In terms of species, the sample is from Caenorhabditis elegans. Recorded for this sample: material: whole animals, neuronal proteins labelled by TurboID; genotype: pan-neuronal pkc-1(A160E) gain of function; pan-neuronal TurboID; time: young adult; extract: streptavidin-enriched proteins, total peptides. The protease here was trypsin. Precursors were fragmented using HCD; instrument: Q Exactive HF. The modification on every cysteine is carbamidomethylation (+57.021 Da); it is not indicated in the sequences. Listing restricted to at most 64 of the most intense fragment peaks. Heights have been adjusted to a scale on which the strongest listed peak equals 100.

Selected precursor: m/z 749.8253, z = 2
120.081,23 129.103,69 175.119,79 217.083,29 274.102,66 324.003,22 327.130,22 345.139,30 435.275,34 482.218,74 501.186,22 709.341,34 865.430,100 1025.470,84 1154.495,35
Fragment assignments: 175.12 (y1), 482.22 (y3), 709.34 (y5), 865.43 (y7), 1025.47 (y8), 1154.50 (y9), 217.08 (b2), 274.10 (b3), 345.14 (b4), 327.13 (b4-H2O), 120.08 (imm. F)
What it could be:
1) TDGAECGVQVFCR (very high, 99%)
PTMs: only the fixed ones; Chemical formula: C60H95N19O22S2; Calculated monoisotopic mass: 1497.6340 Da; Bond coverage: 8 of 12; Protein's organism: Caenorhabditis elegans; Stretches of unproven order: T1-D2, G7-V8, Q9-V10, F11-C12